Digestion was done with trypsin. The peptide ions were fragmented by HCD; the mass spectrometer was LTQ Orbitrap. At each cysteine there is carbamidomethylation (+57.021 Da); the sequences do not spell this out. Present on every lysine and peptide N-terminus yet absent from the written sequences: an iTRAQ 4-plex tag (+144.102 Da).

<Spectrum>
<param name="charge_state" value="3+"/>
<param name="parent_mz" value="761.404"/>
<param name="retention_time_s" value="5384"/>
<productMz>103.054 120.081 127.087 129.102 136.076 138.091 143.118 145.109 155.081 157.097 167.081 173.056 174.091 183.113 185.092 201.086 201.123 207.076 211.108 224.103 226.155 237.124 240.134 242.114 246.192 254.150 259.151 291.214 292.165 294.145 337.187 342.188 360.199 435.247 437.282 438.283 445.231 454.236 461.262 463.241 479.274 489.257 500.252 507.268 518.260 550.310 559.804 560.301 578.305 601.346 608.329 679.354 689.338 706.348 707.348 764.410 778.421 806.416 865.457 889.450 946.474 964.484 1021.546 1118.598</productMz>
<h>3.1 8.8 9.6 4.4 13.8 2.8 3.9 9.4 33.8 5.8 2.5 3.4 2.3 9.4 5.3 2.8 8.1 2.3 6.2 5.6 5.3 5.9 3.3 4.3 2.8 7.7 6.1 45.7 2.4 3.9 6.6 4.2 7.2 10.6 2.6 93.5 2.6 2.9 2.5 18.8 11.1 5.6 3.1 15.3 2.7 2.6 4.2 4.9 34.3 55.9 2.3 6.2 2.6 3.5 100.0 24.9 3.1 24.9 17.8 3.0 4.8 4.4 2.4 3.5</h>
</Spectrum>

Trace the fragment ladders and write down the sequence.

Given a precursor m/z of 761.404 and a charge of 3+, the neutral mass equals 2281.190 Da.

y-ion series, C-terminus onward, starting at 19.018 (water plus a proton):
y1 291.214: +272.196 = K(+144.10)
y2 438.283: +147.069 = F
y3 601.346: +163.063 = Y
y4 764.410: +163.064 = Y
y5 865.457: +101.047 = T
y(n) 1021.546: +156.089 = a gap that may be R, or G + V (this step gives no order)
y(n) 1118.598: +97.052 = P
Remaining mass between the last y ion and MH+: 1163.60 = a gap, not read here

b series, N-terminal residue first, counted from a proton (1.007):
b1 259.151: +258.144 = N with the terminal +144.10
b2 360.199: +101.048 = T
b3 507.268: +147.069 = F
b4 578.305: +71.037 = A
b5 707.348: +129.043 = E
b6 806.416: +99.068 = V
b8 964.484: +158.068 = a gap that may be A + S, or G + T (this step gives no order)

From b 964.484, y 1118.598 and the neutral mass: 200.12 = a gap that may be L/I + S, or T + V (this step gives no order)

Reading, N- to C-terminus: NTFAEV{158.068}{200.12}P{156.089}TYYFK (unresolved stretches are given as masses).

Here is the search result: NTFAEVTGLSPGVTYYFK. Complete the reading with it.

158.068: TG, 158.069 by calculation
200.12: LS, 200.116 by calculation
156.089: GV, 156.090 by calculation
The whole peptide comes to 2281.187 Da, against 2281.190 measured.

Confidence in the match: 0.99
Peak identities: 291.214 is y1; 438.283 is y2; 601.346 is y3; 764.410 is y4; 865.457 is y5; 1021.546 is y7; 1118.598 is y8; 559.804 is y8++; 259.151 is b1; 360.199 is b2; 507.268 is b3; 578.305 is b4; 707.348 is b5; 806.416 is b6; 964.484 is b8; 342.188 is b2-H2O; 489.257 is b3-H2O; 689.338 is b5-H2O; 889.450 is b7-H2O; 946.474 is b8-H2O; 479.274 is a3; 550.310 is a4; 679.354 is a5; 778.421 is a6; 127.087 is internal-PG-CO; 129.102 is internal-GV-CO; 155.081 is internal-PG; 157.097 is internal-GV; 167.081 is internal-SP-H2O; 183.113 is internal-VT-H2O; 185.092 is internal-SP; 201.086 is internal-AE; 201.123 is internal-VT; 224.103 is internal-SPG-H2O; 242.114 is internal-SPG; 254.150 is internal-PGV; 518.260 is internal-PGVTY; 120.081 is imm F; 136.076 is imm Y; 145.109 is tag ion; 560.301 is y8++ isotope